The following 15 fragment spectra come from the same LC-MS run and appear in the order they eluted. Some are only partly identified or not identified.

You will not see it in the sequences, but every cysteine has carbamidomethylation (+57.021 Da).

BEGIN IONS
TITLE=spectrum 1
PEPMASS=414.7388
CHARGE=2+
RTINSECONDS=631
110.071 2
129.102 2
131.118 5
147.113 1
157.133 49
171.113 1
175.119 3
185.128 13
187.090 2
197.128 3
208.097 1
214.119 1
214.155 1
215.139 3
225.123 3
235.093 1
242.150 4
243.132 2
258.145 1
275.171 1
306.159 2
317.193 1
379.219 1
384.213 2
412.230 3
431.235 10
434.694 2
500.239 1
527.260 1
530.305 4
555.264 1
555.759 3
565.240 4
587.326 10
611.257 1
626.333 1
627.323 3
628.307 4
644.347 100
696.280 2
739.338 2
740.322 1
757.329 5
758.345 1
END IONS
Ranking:
* ALGGVNAAR, firm
Organism: Homo sapiens
Ions assigned:
- a2, 157.13
- LG internal, 171.11
- y1, 175.12
- b2, 185.13
- VN internal, 214.12
- a3, 214.16
- b3, 242.15
- y3, 317.19
- y8^2, 379.22
- y4, 431.24
- y5, 530.31
- y6, 587.33
- y7-17, 627.32
- y7, 644.35

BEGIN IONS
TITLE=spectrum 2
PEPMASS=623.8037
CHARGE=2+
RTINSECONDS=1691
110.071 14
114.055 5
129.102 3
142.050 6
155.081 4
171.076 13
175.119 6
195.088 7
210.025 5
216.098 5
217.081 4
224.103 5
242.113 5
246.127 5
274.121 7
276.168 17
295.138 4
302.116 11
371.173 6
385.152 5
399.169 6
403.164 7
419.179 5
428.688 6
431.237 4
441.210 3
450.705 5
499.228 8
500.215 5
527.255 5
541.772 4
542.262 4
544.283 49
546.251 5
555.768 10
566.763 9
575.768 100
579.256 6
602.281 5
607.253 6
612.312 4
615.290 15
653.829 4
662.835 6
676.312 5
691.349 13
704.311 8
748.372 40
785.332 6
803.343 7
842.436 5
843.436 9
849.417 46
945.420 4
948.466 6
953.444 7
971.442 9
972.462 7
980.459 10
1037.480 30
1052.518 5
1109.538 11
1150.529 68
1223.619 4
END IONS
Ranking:
* HGVCFLAADTR, good
Organism: Homo sapiens
Ions assigned:
- immonium H, 110.07
- y1, 175.12
- b2, 195.09
- y2, 276.17
- parent-17^2, 615.29
- y8, 953.44
- b9, 971.44
- y9, 1052.52
- y10, 1109.54
Probably co-isolated: SGHHPGETPPLITPGSAQS (3+), giving b4 419.18, y6 546.25, b8 803.34, b12 1223.62

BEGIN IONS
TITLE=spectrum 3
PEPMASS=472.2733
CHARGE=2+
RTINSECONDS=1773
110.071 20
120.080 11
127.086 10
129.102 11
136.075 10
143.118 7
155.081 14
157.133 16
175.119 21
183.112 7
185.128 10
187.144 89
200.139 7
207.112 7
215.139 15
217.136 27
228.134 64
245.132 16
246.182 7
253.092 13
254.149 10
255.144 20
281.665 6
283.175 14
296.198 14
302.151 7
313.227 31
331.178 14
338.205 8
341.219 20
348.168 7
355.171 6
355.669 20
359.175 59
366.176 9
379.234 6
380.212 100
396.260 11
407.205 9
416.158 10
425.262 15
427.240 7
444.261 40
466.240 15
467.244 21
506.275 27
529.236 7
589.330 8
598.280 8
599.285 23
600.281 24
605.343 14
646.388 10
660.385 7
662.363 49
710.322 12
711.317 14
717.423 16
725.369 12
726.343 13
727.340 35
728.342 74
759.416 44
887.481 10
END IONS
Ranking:
* IAPGVVTMR, firm
Organism: Homo sapiens
Ions assigned:
- a2, 157.13
- y1, 175.12
- b2, 185.13
- PGV internal, 254.15
- y7^2, 380.21
- y3, 407.21
- y4, 506.28
- y5, 605.34
- y6, 662.36
- y7, 759.42

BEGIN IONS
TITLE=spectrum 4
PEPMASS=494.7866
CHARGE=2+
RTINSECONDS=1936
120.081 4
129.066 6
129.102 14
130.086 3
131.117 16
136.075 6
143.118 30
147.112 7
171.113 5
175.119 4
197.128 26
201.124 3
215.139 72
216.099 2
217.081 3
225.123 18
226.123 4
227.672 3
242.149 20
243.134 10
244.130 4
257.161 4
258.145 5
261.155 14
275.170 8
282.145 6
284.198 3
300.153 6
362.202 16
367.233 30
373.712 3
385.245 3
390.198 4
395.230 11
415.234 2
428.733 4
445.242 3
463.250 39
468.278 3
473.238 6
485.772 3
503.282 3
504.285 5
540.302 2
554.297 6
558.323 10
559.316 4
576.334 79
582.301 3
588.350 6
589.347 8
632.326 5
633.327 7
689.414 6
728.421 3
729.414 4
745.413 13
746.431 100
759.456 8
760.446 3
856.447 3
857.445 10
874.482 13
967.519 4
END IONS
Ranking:
* EIGILTTNK, firm
Ions assigned:
- y1-18, 129.10
- y1-17, 130.09
- IG-28 internal, 143.12
- y1, 147.11
- IG internal, 171.11
- a2, 215.14
- TN internal, 216.10
- b2-18, 225.12
- b2, 243.13
- y2-17, 244.13
- y2, 261.16
- b3-18, 282.15
- IGI internal, 284.20
- b3, 300.15
- y3, 362.20
- GILT internal, 385.25
- b4-18, 395.23
- y4-18, 445.24
- y4, 463.25
- y5-18, 558.32
- y5, 576.33
- y6, 689.41
- b7, 728.42
- y7-17, 729.41
- y7, 746.43

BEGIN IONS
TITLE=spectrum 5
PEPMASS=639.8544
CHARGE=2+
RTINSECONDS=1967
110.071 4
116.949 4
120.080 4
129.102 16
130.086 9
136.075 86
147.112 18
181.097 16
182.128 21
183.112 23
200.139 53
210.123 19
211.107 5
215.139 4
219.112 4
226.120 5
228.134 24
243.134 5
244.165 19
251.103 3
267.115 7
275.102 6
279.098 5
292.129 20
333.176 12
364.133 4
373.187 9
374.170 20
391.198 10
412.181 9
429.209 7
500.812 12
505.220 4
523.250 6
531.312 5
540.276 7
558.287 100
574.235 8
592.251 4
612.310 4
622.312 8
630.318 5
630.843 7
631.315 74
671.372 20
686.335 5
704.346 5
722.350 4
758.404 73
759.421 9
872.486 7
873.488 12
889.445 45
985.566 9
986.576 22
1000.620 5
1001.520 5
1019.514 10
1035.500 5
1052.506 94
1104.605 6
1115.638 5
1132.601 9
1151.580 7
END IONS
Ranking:
* YDSSLRPLSIK, firm
Organism: Homo sapiens
Ions assigned:
- y1-18, 129.10
- y1-17, 130.09
- immonium Y, 136.08
- y1, 147.11
- a2, 251.10
- b2, 279.10
- y9^2, 500.81
- b10-17^2, 558.29
- parent-18^2, 630.84
- b6-18, 704.35
- b6, 722.35
- y9, 1000.62
- b9-18, 1001.52
- b9, 1019.51
- a10, 1104.61
- y10, 1115.64
- b10, 1132.60
Probably co-isolated: QVYMSLPQGEK (2+), giving b2 228.13, y3 333.18, b3 391.20, y6 671.37, y7 758.40, y8 889.45, y9 1052.51, y10 1151.58

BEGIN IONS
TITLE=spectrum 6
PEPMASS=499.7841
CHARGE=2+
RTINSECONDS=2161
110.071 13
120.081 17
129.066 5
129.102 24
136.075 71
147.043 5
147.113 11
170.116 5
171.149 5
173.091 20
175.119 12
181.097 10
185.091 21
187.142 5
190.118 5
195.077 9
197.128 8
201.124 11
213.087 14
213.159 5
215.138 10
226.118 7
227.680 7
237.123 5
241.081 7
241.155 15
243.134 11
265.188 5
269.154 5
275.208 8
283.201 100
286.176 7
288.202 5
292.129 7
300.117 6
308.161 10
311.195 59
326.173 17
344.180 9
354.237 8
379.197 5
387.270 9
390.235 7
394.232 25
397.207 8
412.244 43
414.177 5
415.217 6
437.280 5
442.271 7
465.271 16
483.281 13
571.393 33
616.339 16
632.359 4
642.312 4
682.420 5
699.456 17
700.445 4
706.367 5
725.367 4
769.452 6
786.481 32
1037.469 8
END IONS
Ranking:
* DPSQALVLR, firm
Organism: Homo sapiens
Ions assigned:
- y1, 175.12
- a2, 185.09
- b2-18, 195.08
- b2, 213.09
- y2, 288.20
- b3, 300.12
- y3, 387.27
- y8^2, 442.27
- y5, 571.39
- y6-17, 682.42
- y6, 699.46
- y7-17, 769.45
- y7, 786.48

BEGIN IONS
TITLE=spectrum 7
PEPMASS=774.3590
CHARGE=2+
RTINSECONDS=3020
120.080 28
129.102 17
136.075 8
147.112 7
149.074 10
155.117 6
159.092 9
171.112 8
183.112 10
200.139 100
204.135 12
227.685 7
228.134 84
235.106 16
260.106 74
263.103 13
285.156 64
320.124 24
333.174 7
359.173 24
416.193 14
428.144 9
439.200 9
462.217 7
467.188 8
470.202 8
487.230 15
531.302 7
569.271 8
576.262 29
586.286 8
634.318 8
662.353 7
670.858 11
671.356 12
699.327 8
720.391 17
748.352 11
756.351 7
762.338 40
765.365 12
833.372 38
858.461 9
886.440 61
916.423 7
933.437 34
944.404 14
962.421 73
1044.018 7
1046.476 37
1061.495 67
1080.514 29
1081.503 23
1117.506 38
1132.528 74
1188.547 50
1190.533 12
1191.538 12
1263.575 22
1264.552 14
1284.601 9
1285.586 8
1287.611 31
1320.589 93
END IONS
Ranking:
* NLGMAVEAWNEEGK, firm
Organism: Homo sapiens
Ions assigned:
- y1-18, 129.10
- y1, 147.11
- immonium W, 159.09
- LG internal, 171.11
- a2, 200.14
- y2, 204.14
- b2, 228.13
- GMA internal, 260.11
- b3, 285.16
- y3, 333.17
- GMAV internal, 359.17
- b4, 416.19
- y4, 462.22
- b5-17, 470.20
- b5, 487.23
- b6-17, 569.27
- y5, 576.26
- y6, 762.34
- parent-18^2, 765.37
- y7, 833.37
- y8-18, 944.40
- y8, 962.42
- y9, 1061.50
- y10, 1132.53
- y11, 1263.58
- y12, 1320.59

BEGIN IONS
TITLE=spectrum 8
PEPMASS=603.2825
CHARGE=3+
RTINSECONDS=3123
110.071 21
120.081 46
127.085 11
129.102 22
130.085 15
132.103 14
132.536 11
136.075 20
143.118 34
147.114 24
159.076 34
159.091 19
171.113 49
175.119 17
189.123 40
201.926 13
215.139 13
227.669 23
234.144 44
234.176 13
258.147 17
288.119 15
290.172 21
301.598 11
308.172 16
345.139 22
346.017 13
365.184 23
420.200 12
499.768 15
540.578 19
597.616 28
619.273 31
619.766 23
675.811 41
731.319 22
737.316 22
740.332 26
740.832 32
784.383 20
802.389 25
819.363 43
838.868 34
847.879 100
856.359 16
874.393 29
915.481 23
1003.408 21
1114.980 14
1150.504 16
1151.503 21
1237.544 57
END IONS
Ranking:
* IGSAELSFEHDAWMSK, firm
Organism: Homo sapiens
Ions assigned:
- immonium H, 110.07
- immonium F, 120.08
- y1-18, 129.10
- y1-17, 130.09
- a2, 143.12
- y1, 147.11
- SA internal, 159.08
- immonium W, 159.09
- b2, 171.11
- y2, 234.14
- b3, 258.15
- SAE internal, 288.12
- GSAE internal, 345.14
- y3, 365.18
- parent-17^3, 597.62
- y10^2, 619.27
- y11^2, 675.81
- y12-18^2, 731.32
- y6, 737.32
- y12^2, 740.33
- y12^2 M+1, 740.83
- y14^2, 819.36
- y15-18^2, 838.87
- y15^2, 847.88
- y7, 874.39
- y9, 1150.50
- y9 M+1, 1151.50
- y10, 1237.54

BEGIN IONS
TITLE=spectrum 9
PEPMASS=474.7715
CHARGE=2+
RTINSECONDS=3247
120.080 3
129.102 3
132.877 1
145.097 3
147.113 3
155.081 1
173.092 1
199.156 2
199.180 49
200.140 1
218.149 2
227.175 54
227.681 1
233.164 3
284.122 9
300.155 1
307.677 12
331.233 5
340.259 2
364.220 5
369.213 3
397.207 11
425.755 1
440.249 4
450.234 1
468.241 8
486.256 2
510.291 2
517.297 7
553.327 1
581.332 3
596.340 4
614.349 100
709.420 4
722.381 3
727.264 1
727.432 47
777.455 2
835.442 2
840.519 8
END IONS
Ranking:
* LLFDEIAK, firm
Organism: Homo sapiens
Ions assigned:
- immonium F, 120.08
- y1-18, 129.10
- y1, 147.11
- a2, 199.18
- y2-18, 200.14
- y2, 218.15
- b2, 227.18
- y3, 331.23

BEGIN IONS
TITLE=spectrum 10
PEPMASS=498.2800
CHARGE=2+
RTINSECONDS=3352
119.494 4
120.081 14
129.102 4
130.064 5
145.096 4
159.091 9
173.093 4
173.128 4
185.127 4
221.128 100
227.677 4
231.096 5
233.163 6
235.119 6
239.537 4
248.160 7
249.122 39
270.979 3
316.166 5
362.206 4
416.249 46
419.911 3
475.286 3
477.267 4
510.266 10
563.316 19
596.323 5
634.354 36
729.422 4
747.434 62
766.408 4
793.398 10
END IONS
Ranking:
* TFLAFPATK, firm
Organism: Homo sapiens
Ions assigned:
- immonium F, 120.08
- y1-18, 129.10
- AT-28 internal, 145.10
- AT internal, 173.09
- LA internal, 185.13
- a2, 221.13
- y2, 248.16
- b2, 249.12
- AFP internal, 316.17
- b3, 362.21
- y4, 416.25
- y5, 563.32
- y6, 634.35
- y7-18, 729.42
- y7, 747.43

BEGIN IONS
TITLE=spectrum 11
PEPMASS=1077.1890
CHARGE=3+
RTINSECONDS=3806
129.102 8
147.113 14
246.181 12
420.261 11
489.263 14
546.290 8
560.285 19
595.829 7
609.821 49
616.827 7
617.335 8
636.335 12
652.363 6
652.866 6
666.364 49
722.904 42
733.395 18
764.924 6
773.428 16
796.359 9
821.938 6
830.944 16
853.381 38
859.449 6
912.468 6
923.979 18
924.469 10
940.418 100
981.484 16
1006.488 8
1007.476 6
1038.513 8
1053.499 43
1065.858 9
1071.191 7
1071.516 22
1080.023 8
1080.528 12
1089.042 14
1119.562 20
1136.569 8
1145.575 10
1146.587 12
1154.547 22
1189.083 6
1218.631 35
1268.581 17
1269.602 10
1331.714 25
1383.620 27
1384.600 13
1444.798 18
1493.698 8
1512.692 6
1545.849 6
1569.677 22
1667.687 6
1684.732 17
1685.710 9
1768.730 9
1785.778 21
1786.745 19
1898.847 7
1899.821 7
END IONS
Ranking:
* KKYPTDGSEIVLLTDGEDNTISGCFNEVK, firm
Organism: Homo sapiens
Ions assigned:
- b2^2, 129.10
- y1, 147.11
- y2, 246.18
- b3, 420.26
- y4, 489.26
- b10^2, 560.29
- b11^2, 609.82
- y5, 636.34
- b12^2, 666.36
- b13^2, 722.90
- b6, 733.40
- b14-17^2, 764.92
- b14^2, 773.43
- y6, 796.36
- b15-18^2, 821.94
- b15^2, 830.94
- y7, 853.38
- b16^2, 859.45
- b17^2, 923.98
- y8, 940.42
- b18^2, 981.48
- b9, 1006.49
- b19^2, 1038.51
- y9, 1053.50
- parent-18^3, 1071.19
- parent-17^3, 1071.52
- b20-18^2, 1080.02
- b20-17^2, 1080.53
- b20^2, 1089.04
- b10, 1119.56
- b21-18^2, 1136.57
- b21^2, 1145.58
- y10, 1154.55
- b22^2, 1189.08
- b11, 1218.63
- y11, 1268.58
- b12, 1331.71
- y12, 1383.62
- b13, 1444.80
- b14, 1545.85
- y14, 1569.68
- y15-17, 1667.69
- y15, 1684.73
- y16-17, 1768.73
- y16, 1785.78
- y17, 1898.85

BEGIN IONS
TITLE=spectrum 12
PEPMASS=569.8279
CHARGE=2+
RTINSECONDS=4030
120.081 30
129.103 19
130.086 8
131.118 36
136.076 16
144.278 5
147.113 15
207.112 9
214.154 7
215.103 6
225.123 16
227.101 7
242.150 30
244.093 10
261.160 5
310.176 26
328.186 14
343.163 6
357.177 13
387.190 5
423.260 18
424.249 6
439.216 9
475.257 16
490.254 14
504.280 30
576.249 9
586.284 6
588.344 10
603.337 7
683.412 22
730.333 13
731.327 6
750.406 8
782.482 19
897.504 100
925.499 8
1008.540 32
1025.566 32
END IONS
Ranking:
* IQDVLFLYK, firm
Organism: Homo sapiens
Ions assigned:
- immonium F, 120.08
- y1-18, 129.10
- y1-17, 130.09
- immonium Y, 136.08
- y1, 147.11
- a2, 214.15
- DV internal, 215.10
- b2-17, 225.12
- b2, 242.15
- QD internal, 244.09
- LF internal, 261.16
- y2, 310.18
- DVL internal, 328.19
- QDV internal, 343.16
- b3, 357.18
- y3, 423.26
- b4-17, 439.22
- DVLF internal, 475.26
- y8-18^2, 504.28
- y5, 683.41
- y6, 782.48
- y7, 897.50
- y8-17, 1008.54
- y8, 1025.57

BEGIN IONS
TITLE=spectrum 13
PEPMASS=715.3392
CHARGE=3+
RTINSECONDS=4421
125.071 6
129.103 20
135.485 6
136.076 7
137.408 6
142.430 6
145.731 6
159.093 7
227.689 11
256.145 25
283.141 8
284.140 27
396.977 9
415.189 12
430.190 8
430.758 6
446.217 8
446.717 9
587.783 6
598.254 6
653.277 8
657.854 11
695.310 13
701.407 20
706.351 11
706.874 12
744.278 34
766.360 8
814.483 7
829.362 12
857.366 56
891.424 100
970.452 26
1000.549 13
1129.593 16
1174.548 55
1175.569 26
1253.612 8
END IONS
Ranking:
* LDHSMCIIPWPVTCASEK, good
Organism: Homo sapiens
Ions assigned:
- y1-18, 129.10
- immonium W, 159.09
- PW-28 internal, 256.15
- PW internal, 284.14
- y8^2, 446.22
- y8^2 M+1, 446.72
- y10^2, 587.78
- y6, 695.31
- b6, 744.28
- b7, 857.37
- y8, 891.42
- b8, 970.45
- y10, 1174.55

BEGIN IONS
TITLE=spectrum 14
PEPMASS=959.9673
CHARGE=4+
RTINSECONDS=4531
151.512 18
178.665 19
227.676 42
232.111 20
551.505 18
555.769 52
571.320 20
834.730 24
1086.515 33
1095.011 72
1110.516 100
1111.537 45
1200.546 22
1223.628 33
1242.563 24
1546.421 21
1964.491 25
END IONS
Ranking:
* ELQDSFHLRPSPYSNCGSLPNTILPEDSSTSLFK, tentative
Ions assigned:
- y10^2, 555.77
- b19-17^2, 1086.52
- b19^2, 1095.01
- y10, 1110.52
- b21^2, 1200.55
- b10, 1223.63
- b22-17^2, 1242.56

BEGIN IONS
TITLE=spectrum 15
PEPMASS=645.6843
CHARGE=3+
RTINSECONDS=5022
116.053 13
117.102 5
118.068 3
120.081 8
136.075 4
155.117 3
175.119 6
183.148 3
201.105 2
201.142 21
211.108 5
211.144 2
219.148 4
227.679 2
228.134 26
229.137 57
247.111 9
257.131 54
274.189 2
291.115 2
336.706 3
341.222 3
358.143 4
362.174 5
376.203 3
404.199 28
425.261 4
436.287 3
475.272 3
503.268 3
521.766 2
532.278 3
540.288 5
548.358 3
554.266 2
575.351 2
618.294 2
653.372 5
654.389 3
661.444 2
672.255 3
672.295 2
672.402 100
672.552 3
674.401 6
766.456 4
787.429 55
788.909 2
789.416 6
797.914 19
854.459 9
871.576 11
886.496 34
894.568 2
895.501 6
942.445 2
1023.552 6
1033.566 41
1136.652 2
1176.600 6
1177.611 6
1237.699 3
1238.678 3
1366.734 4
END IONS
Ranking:
* VQLPMETLQELLDLHR, firm
Organism: Homo sapiens
Ions assigned:
- y1, 175.12
- b2-17, 211.11
- b2, 228.13
- b3, 341.22
- y3, 425.26
- y13^3, 532.28
- y4, 540.29
- y5, 653.37
- y6, 766.46
- y13-18^2, 788.91
- y13^2, 797.91
- y14^2, 854.46
- y7, 895.50
- y8, 1023.55
- y9, 1136.65
- y10, 1237.70
- y11, 1366.73

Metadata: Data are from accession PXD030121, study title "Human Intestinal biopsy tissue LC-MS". Origin (species): Homo sapiens. Recorded for this sample: material: colon biopsy tissue; clinical group: severe ulcerative colitis; treatment: none (no infliximab history). Protease: trypsin. Instrument = Orbitrap Exploris 480; fragmentation = HCD.